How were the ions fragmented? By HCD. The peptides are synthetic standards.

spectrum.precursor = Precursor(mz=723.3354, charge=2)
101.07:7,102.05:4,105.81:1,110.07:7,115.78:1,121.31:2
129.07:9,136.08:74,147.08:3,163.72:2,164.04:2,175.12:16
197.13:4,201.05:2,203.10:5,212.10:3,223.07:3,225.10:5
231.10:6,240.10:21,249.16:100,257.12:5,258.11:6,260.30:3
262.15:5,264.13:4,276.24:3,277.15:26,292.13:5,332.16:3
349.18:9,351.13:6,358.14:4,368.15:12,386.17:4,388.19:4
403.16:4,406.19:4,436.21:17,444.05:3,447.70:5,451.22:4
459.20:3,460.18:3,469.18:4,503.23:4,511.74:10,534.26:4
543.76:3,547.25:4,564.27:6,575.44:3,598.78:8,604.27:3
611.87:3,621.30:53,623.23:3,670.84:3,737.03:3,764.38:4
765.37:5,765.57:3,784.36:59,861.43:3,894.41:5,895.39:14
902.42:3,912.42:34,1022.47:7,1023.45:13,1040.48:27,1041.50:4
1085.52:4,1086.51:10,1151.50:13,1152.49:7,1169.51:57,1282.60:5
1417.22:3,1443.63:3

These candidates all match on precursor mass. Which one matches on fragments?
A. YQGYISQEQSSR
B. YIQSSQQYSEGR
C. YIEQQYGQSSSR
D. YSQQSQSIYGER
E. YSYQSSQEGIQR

Result: C, YIEQQYGQSSSR.

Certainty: 99%
Annotation: 175.12 y1, 262.15 y2, 349.18 y3, 436.21 y4, 564.27 y5, 621.30 y6, 784.36 y7, 912.42 y8, 1040.48 y9, 1169.51 y10, 1282.60 y11, 277.15 b2, 406.19 b3, 534.26 b4, 332.16 y3-NH3, 547.25 y5-NH3, 604.27 y6-NH3, 894.41 y8-H2O, 895.39 y8-NH3, 447.70 y8-H2O^2, 1022.47 y9-H2O, 1023.45 y9-NH3, 511.74 y9-H2O^2, 1151.50 y10-H2O, 1152.49 y10-NH3, 388.19 b3-H2O, 249.16 a2, 240.10 int(EQ-H2O), 257.12 int(QQ), 258.11 int(EQ), 264.13 int(QY-CO), 292.13 int(QY), 368.15 int(EQQ-H2O), 386.17 int(EQQ), 101.07 imm(Q), 102.05 imm(E), 136.08 imm(Y)